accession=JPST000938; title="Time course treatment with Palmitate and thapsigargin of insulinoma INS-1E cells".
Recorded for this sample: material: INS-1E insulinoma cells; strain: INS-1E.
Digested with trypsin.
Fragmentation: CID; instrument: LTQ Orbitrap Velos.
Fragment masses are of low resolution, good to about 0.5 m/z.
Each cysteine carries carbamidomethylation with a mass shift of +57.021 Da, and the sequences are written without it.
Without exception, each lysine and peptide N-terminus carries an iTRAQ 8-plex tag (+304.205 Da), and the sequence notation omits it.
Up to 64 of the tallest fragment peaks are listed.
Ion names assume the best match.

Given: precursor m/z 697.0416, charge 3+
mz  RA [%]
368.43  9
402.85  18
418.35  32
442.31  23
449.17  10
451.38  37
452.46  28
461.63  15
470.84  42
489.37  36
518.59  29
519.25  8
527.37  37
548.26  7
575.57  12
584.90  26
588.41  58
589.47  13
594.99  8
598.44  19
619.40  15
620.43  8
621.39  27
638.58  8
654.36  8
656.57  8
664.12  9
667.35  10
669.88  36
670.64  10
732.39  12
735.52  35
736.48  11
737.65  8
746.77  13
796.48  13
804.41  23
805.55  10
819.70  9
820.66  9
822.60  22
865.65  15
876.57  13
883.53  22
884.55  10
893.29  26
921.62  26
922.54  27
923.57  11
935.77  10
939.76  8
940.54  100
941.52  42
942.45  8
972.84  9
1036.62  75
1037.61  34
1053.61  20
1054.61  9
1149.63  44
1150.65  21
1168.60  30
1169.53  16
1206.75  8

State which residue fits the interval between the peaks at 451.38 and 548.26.
Taking the difference yields 96.88, in agreement with proline (P), residue mass 97.05.

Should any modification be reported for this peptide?
Yes, this peptide carries oxidation on M1.

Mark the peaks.
451.38 [y3 +LYR], 548.26 [y4 +P], 1036.62 [y8], 1149.63 [y9 +L], 575.57 [y9^2+], 1206.75 [y10 +G], 819.70 [y14^2+], 796.48 [b4], 883.53 [b5 +S], 940.54 [b6 +G], 470.84 [b6^2+], 1053.61 [b7 +L], 527.37 [b7^2+], 876.57 [b13^2+], 594.99 [y10-H2O^2+], 638.58 [y11-H2O^2+], 922.54 [b6-H2O], 884.55 [b5 isotope], 923.57 [b6-H2O isotope], 941.52 [b6 isotope], 1037.61 [y8 isotope], 1054.61 [b7 isotope], 1150.65 [y9 isotope]

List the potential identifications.
M[Oxidation]TGWSGLFIEVPLYR (90%); or MTGW[Oxidation]SGLFIEVPLYR (5%)
The site of the modification is ambiguous.

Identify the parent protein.
Acyl-coenzyme A oxidase (Acoxl, A0ABK0LPK5, Rattus norvegicus), residues 1 to 15.

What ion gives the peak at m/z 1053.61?
m/z 1053.61 is identified as b7, representing the first 7 residues (MTGWSGL), charge 1+.

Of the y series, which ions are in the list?
y3, y4, y8, y9, y10 and y14.

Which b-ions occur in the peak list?
b4, b5, b6, b7 and b13.